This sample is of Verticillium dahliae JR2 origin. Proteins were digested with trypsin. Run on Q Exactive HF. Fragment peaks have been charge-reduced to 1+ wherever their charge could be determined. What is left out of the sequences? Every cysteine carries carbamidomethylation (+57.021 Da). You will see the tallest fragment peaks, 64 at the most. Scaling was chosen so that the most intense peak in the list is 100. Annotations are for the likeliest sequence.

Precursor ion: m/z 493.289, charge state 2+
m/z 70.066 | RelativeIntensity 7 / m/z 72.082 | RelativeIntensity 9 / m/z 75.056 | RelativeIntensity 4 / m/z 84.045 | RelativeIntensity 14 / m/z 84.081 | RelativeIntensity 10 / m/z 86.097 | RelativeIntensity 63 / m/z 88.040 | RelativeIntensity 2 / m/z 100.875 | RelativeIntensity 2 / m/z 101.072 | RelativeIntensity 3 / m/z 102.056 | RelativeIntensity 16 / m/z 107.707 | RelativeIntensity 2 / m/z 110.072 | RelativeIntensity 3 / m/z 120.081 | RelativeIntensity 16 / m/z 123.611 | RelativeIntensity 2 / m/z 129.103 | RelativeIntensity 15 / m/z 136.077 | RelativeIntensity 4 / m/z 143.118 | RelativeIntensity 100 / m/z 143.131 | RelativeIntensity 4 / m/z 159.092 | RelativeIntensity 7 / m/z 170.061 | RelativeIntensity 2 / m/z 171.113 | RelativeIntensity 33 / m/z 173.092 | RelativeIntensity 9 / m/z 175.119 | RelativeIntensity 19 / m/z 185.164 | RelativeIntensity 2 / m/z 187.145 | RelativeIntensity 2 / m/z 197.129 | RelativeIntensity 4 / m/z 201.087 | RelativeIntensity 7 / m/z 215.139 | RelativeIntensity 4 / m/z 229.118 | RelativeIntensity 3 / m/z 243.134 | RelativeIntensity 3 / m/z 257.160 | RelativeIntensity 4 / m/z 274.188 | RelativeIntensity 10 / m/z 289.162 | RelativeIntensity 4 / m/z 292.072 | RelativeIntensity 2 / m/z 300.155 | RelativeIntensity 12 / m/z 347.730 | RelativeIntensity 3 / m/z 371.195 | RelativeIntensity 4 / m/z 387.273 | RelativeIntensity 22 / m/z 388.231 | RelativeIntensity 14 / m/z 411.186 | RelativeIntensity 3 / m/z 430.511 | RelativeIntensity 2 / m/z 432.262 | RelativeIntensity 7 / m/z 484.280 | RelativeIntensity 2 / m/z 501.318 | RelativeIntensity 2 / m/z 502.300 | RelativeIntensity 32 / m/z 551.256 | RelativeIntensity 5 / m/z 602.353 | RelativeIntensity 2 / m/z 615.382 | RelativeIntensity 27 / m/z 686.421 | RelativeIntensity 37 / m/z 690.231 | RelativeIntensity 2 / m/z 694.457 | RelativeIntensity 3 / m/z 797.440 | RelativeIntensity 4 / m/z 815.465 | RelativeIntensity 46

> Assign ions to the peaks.
- 175.119: y1 +R
- 274.188: y2 +V
- 387.273: y3 +I
- 502.300: y4 +D
- 615.382: y5 +L
- 686.421: y6 +A
- 815.465: y7 +E
- 171.113: b2 +GI
- 300.155: b3 +E
- 371.195: b4 +A
- 484.280: b5 +L
- 257.160: y2-NH3
- 143.118: a2
- 173.092: int EA-CO
- 201.087: int EA
- 215.139: int IE-CO
- 229.118: int LD
- 243.134: int IE
- 72.082: immonium V
- 84.045: immonium E-H2O
- 86.097: immonium L/I
- 88.040: immonium D
- 102.056: immonium E

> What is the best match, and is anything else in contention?
GIEALDIVR
Assignment confidence: 0.99

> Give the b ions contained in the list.
b2, b3, b4 and b5.

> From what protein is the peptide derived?
D-amino-acid oxidase (VDGE_09915, A0A444RSA9), residues 288 to 296 (other genes whose proteins hold it: 1).